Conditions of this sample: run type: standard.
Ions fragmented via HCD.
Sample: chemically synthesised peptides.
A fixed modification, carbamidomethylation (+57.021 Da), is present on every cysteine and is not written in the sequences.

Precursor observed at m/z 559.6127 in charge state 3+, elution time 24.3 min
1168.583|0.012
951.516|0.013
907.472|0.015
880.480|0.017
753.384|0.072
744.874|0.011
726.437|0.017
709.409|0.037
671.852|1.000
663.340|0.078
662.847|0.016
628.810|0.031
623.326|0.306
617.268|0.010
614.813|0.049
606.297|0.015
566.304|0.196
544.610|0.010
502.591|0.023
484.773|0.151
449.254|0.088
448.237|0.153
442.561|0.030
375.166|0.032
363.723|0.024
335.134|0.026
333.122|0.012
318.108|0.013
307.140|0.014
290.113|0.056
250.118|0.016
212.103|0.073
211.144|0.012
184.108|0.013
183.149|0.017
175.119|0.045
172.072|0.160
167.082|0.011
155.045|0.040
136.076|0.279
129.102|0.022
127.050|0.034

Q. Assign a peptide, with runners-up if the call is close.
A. GNYPNYAGNPANLRR
Reliability: 99%

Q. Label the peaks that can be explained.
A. 671.852 y12++, 623.326 y11++, 136.076 immonium Y, 566.304 y10++, 172.072 b2, 448.237 y12+++, 484.773 y9++, 449.254 y8++, 663.340 y12-NH3++, 212.103 int(PN), 753.384 y13++, 614.813 y11-NH3++, 175.119 y1, 155.045 b2-NH3, 709.409 y6-NH3, 375.166 int(NYP), 335.134 b3, 363.723 y6++, 502.591 y13+++, 880.480 y8-NH3, 726.437 y6, 307.140 a3, 184.108 int(PN-CO), 318.108 b3-NH3, 951.516 y9-NH3, 744.874 y13-NH3++, 617.268 int(PNYAGN)